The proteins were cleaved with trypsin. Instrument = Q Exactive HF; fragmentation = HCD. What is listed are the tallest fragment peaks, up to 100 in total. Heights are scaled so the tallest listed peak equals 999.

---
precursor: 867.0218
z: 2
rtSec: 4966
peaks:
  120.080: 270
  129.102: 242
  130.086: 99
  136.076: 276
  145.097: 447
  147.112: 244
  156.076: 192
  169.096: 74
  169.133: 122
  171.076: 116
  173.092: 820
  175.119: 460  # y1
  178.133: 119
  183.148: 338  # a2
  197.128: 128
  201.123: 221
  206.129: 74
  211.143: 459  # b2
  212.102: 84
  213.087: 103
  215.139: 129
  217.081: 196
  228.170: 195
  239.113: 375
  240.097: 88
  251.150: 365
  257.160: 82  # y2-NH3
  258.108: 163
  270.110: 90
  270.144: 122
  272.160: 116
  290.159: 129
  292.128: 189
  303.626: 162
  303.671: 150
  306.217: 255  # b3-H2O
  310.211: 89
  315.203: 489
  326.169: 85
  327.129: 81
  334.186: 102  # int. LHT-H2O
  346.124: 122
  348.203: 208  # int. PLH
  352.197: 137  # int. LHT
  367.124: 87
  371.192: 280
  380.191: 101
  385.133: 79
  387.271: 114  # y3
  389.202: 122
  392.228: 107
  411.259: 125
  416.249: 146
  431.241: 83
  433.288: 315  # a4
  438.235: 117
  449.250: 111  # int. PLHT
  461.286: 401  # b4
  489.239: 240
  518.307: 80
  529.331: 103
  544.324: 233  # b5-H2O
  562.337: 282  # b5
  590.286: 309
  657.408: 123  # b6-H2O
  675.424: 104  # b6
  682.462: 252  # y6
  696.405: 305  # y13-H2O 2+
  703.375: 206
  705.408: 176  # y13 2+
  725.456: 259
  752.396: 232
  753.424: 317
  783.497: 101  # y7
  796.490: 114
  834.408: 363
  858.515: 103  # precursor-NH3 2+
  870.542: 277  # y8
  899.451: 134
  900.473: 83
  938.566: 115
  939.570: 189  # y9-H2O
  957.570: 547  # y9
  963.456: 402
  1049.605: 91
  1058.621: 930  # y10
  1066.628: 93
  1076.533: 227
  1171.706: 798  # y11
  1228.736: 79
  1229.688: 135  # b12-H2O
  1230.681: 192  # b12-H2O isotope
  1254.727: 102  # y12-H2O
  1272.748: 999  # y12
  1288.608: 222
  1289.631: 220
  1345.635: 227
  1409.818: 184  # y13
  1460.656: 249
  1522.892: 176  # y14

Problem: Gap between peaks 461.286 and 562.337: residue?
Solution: The separation is 101.051, consistent with threonine (T) at residue mass 101.048.

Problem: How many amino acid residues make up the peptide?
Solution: Its length is 16 residues.

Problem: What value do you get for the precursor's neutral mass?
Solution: Result 1732.029 Da; calc: (m/z − 1.00728) × 2.

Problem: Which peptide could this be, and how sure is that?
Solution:
#1 LPLHTLTSSTPVVLVR, 0.99
Probable co-eluting peptide: ISSTLYQAAAPVLTPAK, charge 2, m/z 865.99; its peaks: y1 147.112, b2 201.123, y3 315.203, b4 389.202, y4 416.249, y5 529.331, y7 725.456, y8 796.490, y10 938.566, y11 1066.628